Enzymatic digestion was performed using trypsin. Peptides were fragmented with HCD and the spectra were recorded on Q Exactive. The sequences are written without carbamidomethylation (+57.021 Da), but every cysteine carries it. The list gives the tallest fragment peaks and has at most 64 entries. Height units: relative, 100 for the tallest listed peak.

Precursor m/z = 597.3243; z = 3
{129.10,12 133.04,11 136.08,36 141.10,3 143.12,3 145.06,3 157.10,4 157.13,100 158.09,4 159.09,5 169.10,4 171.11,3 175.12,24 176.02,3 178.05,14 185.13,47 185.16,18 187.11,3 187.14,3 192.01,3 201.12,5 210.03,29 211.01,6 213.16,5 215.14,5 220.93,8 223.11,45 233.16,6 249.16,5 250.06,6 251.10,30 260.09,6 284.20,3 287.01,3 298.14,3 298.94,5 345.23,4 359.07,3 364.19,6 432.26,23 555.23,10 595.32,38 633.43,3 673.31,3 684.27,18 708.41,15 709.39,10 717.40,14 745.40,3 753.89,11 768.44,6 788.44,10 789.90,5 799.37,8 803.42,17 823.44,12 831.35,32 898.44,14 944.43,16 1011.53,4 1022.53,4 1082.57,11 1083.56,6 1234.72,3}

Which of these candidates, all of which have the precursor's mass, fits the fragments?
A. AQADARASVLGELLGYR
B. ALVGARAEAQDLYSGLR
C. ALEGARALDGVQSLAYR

B fits best. Matched ions (b and y): 1 for A, 13 for B and 3 for C.

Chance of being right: 0.99
Explained peaks:
ion	m/z
a2	157.13
b2	185.13
y5	595.32
imm. Y	136.08
y1	175.12
y4	432.26
int(LV-CO)	185.16
y15 2+	803.42
y6	708.41
y7	823.44
int(VG-CO)	129.10
b11	1082.57
y14 2+	753.89
b8	768.44
int(LV)	213.16
y1-NH3	158.09
int(VG)	157.10
y9	1022.53
y3	345.23
int(GL-CO)	143.12
int(SG)	145.06
b3	284.20
int(GL)	171.11
Probable co-eluting peptide: SYLFECYGR/2 at m/z 597.77, with b2 251.10, b3 364.19, y4 555.23, y6 831.35, y7 944.43